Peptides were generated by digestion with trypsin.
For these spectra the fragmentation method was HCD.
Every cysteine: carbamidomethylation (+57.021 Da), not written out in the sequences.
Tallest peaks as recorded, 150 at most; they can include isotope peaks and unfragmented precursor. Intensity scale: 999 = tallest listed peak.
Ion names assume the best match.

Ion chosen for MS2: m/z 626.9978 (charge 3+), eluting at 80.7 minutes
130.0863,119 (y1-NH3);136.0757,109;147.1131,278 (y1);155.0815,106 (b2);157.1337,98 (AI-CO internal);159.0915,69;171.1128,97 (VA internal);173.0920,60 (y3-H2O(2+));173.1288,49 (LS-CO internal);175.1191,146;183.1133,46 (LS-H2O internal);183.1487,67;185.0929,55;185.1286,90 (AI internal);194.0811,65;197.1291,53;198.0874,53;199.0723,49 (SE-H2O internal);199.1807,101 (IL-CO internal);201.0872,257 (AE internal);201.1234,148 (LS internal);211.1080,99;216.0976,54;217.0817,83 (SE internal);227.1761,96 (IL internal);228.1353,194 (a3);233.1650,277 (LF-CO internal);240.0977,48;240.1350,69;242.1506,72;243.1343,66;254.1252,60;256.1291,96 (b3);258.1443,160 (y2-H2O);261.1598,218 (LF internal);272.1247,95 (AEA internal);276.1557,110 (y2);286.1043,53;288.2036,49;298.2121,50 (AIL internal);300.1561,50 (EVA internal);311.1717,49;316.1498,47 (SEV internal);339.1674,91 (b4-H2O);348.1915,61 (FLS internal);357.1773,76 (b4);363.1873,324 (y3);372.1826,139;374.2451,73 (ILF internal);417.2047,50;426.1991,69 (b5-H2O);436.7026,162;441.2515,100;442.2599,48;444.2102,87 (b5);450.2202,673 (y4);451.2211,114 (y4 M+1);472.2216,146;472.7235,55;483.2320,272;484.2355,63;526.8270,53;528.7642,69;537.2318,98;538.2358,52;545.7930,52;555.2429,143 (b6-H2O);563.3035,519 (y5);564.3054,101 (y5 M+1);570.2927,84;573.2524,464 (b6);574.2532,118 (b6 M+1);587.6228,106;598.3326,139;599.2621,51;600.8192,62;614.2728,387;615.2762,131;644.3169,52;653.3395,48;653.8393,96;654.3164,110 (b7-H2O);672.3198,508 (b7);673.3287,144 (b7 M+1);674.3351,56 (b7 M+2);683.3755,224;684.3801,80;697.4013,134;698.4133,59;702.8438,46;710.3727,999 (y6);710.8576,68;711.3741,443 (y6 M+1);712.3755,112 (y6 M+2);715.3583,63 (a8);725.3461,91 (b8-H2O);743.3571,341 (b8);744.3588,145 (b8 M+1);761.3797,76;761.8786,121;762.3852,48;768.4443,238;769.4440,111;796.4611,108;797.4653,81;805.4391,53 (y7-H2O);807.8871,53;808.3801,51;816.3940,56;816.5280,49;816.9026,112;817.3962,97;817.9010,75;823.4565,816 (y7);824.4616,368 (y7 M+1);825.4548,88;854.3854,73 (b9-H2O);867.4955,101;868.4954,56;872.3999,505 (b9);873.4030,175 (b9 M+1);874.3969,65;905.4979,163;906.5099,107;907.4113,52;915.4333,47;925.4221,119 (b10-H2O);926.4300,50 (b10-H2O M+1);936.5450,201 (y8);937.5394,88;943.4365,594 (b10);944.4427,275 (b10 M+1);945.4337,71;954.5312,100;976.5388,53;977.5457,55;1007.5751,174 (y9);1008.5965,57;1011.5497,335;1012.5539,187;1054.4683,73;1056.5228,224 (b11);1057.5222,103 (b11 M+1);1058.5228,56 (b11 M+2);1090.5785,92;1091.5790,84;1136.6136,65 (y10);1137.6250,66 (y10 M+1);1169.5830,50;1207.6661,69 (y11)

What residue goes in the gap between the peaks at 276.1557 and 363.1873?
The residue mass of serine (S) is 87.0320, which matches the gap of 87.0316.

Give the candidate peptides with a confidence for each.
{"PGTTSEVAEAILFLSSEK": "99%"}